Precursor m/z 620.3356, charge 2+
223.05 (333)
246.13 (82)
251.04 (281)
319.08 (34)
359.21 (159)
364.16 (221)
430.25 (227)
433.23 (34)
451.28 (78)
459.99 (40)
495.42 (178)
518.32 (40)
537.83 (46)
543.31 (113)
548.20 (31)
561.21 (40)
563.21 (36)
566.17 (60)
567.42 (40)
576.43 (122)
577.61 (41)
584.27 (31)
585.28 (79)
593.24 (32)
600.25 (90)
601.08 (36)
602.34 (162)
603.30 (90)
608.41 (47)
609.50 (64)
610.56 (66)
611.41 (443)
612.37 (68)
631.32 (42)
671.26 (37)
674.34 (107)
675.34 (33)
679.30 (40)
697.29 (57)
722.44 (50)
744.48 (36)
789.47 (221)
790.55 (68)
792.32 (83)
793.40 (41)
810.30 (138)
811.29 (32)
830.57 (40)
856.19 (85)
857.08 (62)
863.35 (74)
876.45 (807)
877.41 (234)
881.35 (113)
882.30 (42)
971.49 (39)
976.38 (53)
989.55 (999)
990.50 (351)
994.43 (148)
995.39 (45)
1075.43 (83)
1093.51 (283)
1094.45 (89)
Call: SYLSDMLALVK (near certain, 99%)
Mods: none
Chemical formula: C56H94N12O17S
Calculated monoisotopic mass: 1238.6581 Da
Precursor mass error: -1.1 ppm
Explained intensity: 80%
Precursor neutral mass: 1238.657 Da
Residues the ladder does not order: S1-Y2
Fragment assignments:
  223.05 a_2
  246.13 y_2
  251.04 b_2
  359.21 y_3
  364.16 b_3
  430.25 y_4
  433.23 b_4-H2O
  451.28 b_4
  495.42 y_9^2+
  543.31 y_5
  548.20 b_5-H2O
  566.17 b_5
  611.41 precursor-H2O^2+
  674.34 y_6
  675.34 y_6 13C
  679.30 b_6-H2O
  697.29 b_6
  789.47 y_7
  790.55 y_7 13C
  792.32 b_7-H2O
  793.40 b_7-H2O 13C
  810.30 b_7
  811.29 b_7 13C
  863.35 b_8-H2O
  876.45 y_8
  877.41 y_8 13C
  881.35 b_8
  882.30 b_8 13C
  971.49 y_9-H2O
  976.38 b_9-H2O
  989.55 y_9
  990.50 y_9 13C
  994.43 b_9
  995.39 b_9 13C
  1075.43 b_10-H2O
  1093.51 b_10
  1094.45 b_10 13C

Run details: Digestion enzyme: trypsin. For these spectra the fragmentation method was CID. Fragments were measured at unit resolution, so match them within 0.5 m/z.